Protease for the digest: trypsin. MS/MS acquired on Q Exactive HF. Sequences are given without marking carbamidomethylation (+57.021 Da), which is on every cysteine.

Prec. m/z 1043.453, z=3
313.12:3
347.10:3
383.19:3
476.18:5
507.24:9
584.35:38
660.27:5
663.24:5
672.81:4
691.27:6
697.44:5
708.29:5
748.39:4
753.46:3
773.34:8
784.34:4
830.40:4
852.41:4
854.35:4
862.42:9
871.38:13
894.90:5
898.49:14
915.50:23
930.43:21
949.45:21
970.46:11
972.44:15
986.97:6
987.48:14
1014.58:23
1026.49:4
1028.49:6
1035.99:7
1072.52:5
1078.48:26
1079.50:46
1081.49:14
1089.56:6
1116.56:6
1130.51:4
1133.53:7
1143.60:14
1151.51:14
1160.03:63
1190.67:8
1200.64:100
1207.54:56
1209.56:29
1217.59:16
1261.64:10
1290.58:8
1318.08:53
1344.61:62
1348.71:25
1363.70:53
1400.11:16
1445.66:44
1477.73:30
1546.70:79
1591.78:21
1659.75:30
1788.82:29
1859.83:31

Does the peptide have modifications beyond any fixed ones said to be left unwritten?
None.

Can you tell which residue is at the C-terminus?
Arginine (R)

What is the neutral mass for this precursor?
Mass (neutral) 3127.337 Da, computed as (m/z − 1.00728) × 3.

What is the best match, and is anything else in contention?
GDGTYGCVCADIAEITTHEESNQITCAR
Probability: 0.99

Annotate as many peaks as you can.
507.24 [y4+], 748.39 [y6+], 862.42 [y7+], 949.45 [y8+], 1078.48 [y9+], 1207.54 [y10+], 1344.61 [y11+], 672.81 [y11++], 1445.66 [y12+], 1546.70 [y13+], 1659.75 [y14+], 830.40 [y14++], 1788.82 [y15+], 894.90 [y15++], 1859.83 [y16+], 930.43 [y16++], 986.97 [y17++], 1160.03 [y20++], 1209.56 [y21++], 1318.08 [y23++], 1035.99 [y18-NH3++], 1151.51 [y20-NH3++], 313.12 [b4-H2O+], 476.18 [b5-H2O+], 347.10 [int(CAD)]

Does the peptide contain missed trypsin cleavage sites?
No, none.